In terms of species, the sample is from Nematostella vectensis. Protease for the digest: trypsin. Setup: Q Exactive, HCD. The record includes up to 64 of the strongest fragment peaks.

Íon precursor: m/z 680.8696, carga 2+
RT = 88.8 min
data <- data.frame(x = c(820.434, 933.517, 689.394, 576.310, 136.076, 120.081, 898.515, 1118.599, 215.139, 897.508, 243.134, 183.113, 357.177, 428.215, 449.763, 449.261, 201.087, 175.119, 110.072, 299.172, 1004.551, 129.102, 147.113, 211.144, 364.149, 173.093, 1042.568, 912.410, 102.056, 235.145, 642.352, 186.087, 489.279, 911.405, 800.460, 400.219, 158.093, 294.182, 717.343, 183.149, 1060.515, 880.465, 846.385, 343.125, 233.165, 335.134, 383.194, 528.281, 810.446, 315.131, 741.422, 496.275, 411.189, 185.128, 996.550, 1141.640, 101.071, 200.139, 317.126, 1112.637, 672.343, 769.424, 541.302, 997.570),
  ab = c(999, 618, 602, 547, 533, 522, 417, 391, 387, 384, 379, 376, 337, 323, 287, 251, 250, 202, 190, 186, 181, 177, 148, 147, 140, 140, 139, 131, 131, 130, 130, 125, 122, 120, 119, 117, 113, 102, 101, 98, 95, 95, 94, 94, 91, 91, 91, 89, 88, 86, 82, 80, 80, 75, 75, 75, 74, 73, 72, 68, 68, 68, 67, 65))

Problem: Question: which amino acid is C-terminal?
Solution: Arginine, symbol R.

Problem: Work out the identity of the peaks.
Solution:
- y1, 175.119
- y4, 489.279
- y5, 576.310
- y6, 689.394
- y7, 820.434
- y8, 933.517
- y9, 1004.551
- y10, 1118.599
- b2, 243.134
- b3, 357.177
- b4, 428.215
- b5, 541.302
- b6, 672.343
- y1-NH3, 158.093
- b4-NH3, 411.189
- a2, 215.139
- a4, 400.219
- AL internal, 185.128
- NA internal, 186.087
- NAL internal, 299.172
- ENA internal, 315.131
- immonium E, 102.056

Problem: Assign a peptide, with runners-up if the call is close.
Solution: LENALMLSNSLR 99%

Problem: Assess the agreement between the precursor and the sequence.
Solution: The computed m/z is 680.8663; the error is therefore +4.9 ppm.

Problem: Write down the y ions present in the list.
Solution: y1, y4, y5, y6, y7, y8, y9 and y10.